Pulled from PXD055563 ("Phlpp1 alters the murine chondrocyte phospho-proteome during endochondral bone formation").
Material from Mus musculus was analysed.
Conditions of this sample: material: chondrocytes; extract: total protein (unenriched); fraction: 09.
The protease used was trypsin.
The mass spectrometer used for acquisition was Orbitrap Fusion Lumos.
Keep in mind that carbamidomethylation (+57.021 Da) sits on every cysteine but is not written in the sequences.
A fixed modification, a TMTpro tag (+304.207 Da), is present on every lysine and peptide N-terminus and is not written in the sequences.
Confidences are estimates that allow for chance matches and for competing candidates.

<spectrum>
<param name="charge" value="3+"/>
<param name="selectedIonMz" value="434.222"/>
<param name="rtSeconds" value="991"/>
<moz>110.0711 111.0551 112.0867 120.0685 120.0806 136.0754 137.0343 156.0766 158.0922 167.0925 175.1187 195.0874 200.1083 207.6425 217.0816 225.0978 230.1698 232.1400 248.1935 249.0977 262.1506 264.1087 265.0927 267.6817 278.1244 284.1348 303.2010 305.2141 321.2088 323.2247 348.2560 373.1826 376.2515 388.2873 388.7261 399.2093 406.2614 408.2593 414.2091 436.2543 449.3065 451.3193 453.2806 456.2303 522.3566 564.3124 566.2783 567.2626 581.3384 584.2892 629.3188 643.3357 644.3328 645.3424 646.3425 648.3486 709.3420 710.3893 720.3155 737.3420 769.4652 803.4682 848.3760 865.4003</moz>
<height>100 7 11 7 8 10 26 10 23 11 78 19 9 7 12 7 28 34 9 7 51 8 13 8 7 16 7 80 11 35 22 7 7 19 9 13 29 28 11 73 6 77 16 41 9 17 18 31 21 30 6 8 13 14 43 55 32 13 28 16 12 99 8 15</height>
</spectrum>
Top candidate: MQH(+15.99)QGHSR, confident
Modifications: oxidation on H3 | Elemental formula: C46[13C]7H86N18[15N]2O16S | Calculated monoisotopic mass: 1299.6427 Da | Bond coverage: 7 of 7 | Protein: Vacuolar protein sorting-associated protein 35 (Vps35, Q9EQH3) | Residues: 197-204 | Species: Mus musculus | Neutral mass: 1299.644 Da | Residues whose order the peaks leave open: none
Ions assigned: y1 (175.1187); y2 (262.1506); y3 (399.2093); y3²⁺ (200.1083); y4 (456.2303); y5 (584.2892); y6 (737.3420); y7 (865.4003); b1 (436.2543); b2 (564.3124); y1-NH3 (158.0922); y5-H2O (566.2783); y5-NH3 (567.2626); y5-NH3²⁺ (284.1348); y6-NH3 (720.3155); y7-NH3 (848.3760); b4-H2O²⁺ (414.2091); a1 (408.2593); internal GH-CO (167.0925); internal GH (195.0874); internal HS (225.0978); H immonium (110.0711); R-NH3 immonium (112.0867); whole tag (305.2141)